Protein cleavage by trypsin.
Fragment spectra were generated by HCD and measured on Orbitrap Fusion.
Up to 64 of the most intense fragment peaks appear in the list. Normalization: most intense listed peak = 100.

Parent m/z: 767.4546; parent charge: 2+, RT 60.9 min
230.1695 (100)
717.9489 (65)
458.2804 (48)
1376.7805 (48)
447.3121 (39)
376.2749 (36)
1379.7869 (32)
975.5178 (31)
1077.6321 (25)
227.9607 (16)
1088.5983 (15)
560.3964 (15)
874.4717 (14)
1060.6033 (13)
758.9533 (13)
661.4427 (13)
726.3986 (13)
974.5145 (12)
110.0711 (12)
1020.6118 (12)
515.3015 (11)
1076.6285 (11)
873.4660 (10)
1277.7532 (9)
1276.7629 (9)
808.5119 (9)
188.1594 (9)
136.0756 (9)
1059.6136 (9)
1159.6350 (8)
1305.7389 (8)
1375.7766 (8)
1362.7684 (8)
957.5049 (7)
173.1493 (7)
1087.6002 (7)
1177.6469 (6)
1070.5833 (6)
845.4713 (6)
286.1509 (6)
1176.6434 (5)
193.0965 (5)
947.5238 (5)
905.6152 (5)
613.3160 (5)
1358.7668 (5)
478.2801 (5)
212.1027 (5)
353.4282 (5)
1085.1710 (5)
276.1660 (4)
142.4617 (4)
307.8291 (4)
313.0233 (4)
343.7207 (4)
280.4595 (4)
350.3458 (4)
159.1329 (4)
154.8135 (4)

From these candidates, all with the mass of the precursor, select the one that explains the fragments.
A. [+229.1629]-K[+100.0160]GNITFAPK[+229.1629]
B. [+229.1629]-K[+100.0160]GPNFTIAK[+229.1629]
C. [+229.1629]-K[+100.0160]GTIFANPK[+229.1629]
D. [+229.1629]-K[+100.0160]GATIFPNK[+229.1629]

Which one? B, [+229.1629]-K[+100.0160]GPNFTIAK[+229.1629].

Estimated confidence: high, 90%
Fragment assignments: intact tag at 230.1695 | y(1) at 376.2749 | y(2) at 447.3121 | b(1) at 458.2804 | b(2) at 515.3015 | y(3) at 560.3964 | y(4) at 661.4427 | b(4) at 726.3986 | y(5) at 808.5119 | a(5) at 845.4713 | b(5) at 873.4660 | b(6) at 974.5145 | y(8) at 1076.6285 | b(7) at 1087.6002